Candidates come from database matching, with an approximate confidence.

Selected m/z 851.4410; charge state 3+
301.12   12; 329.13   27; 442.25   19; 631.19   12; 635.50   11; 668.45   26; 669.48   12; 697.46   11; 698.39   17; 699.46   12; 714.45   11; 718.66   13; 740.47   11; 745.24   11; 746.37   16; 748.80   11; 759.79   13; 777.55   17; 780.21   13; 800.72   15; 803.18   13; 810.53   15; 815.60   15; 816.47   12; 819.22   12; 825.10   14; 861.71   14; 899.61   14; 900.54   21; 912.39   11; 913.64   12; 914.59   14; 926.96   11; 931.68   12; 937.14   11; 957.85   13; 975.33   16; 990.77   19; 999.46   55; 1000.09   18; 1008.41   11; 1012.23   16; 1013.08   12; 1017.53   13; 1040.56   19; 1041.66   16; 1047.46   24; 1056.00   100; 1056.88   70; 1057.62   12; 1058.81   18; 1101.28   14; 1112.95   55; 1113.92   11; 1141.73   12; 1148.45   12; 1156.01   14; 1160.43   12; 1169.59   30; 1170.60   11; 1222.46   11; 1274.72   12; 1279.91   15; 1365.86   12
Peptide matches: {"NTLIIYLDKISHTQEDC(+71.04)LSFK": "more likely than not"}
Labelled peaks: y17²⁺ (1056.00), y16²⁺ (999.46), y18²⁺ (1112.95), b3 (329.13), y5 (668.45), y8 (1040.56), b4 (442.25), y8 M+1 (1041.66), y14²⁺ (861.71), a3 (301.12), y9 (1141.73), y5 M+1 (669.48), b9-NH3 (1057.62), b11 (1274.72), y7 (912.39)

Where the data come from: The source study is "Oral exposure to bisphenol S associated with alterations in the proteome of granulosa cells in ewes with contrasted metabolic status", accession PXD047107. Sample from Ovis aries. The study examines how chronic oral bisphenol S exposure (0 or 50 µg/kg/day) affects the granulosa cell proteome of ewes on restricted or well-fed diets, in a 2x2 design with 4 pooled biological replicates per group. Recorded for this sample: strain: Ile-de-France; material: granulosa cells from preovulatory follicles; fraction: gel band 1. For digestion, trypsin was used. Instrument for these spectra: LTQ Orbitrap Velos. Fragment tolerance: 0.5 m/z.